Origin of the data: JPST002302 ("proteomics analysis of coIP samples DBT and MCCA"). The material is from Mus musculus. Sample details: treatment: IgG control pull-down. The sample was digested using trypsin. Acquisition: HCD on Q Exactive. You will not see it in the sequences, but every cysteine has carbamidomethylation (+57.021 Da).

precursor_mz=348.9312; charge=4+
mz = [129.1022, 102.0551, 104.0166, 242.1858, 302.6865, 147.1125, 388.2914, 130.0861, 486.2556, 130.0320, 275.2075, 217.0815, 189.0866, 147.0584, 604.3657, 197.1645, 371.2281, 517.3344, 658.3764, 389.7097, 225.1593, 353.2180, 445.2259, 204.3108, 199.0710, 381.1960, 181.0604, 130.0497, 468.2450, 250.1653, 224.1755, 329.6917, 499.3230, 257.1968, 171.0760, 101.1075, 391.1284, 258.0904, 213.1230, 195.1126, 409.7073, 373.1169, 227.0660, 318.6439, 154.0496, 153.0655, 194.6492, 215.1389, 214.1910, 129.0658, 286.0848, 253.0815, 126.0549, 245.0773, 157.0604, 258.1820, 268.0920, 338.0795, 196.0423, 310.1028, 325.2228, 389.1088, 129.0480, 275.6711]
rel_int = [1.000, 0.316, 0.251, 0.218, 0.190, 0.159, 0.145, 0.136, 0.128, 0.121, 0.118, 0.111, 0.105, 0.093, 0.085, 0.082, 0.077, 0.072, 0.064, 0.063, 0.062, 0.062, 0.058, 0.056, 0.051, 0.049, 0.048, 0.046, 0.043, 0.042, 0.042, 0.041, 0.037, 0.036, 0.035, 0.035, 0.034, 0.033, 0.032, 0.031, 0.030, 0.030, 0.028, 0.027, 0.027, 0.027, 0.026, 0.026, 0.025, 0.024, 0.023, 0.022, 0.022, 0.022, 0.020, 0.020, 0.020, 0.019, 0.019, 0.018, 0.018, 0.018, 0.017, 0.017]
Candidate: KLEDECTELKK
Confidence: very high, 99%
Lower-ranked matches: n/a
Modified residues: only the fixed ones | Theoretical neutral mass: 1391.6966 Da | Precursor mass error: -0.7 ppm | Matched intensity: 61% | Cleavages seen: 8 of 10 | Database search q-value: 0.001 | Species: Mus musculus | Neutral mass: 1391.696 Da
Interpreted peaks: 101.1075 is a1 | 102.0551 is immonium E | 129.1022 is y1-H2O | 130.0861 is y1-NH3 | 147.1125 is y1 | 194.6492 is y3++ | 214.1910 is a2 | 224.1755 is b2-H2O | 225.1593 is b2-NH3 | 242.1858 is b2 | 250.1653 is y4-H2O++ | 257.1968 is y2-H2O | 258.1820 is y2-NH3 | 275.2075 is y2 | 353.2180 is b3-H2O | 371.2281 is b3 | 373.1169 is int(ECT-H2O) | 381.1960 is y6-NH3++ | 388.2914 is y3 | 389.7097 is y6++ | 391.1284 is int(ECT) | 445.2259 is y7-H2O++ | 468.2450 is b4-H2O | 486.2556 is b4 | 499.3230 is y4-H2O | 517.3344 is y4